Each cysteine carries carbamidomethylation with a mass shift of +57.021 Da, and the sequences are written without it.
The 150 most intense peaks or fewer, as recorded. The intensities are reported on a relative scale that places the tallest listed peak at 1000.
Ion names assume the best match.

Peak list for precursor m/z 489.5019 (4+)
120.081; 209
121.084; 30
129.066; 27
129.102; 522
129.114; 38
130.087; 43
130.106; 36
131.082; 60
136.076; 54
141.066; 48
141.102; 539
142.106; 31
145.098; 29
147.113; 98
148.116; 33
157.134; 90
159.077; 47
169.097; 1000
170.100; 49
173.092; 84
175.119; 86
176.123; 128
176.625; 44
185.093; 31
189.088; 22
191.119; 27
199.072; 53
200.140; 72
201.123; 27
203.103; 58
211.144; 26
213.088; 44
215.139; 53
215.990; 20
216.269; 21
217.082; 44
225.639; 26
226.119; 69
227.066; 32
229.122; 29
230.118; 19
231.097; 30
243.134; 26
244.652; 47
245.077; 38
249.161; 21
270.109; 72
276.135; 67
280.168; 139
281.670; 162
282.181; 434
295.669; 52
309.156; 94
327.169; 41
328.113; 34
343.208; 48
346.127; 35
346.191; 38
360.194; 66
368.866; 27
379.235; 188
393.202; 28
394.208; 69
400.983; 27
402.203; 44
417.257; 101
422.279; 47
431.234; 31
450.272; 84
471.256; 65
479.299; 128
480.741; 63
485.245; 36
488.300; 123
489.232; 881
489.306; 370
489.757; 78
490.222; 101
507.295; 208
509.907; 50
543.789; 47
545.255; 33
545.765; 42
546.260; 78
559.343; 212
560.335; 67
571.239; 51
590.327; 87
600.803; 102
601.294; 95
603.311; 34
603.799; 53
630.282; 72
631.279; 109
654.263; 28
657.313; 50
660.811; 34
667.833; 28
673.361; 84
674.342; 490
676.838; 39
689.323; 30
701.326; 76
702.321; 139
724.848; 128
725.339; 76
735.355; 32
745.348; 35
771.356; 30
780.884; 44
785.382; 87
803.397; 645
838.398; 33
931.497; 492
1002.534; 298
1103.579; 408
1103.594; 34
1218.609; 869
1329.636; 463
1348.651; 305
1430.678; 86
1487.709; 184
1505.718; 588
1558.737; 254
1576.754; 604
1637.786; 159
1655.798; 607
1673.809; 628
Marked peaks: nothing assigned
Possible sequences: unassigned
Precursor neutral mass: 1953.978 Da

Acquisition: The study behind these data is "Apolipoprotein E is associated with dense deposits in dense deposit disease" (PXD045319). Taxonomy: Homo sapiens. Sample details: material: laser-microdissected glomeruli (FFPE kidney biopsy). Cleavage enzyme: trypsin.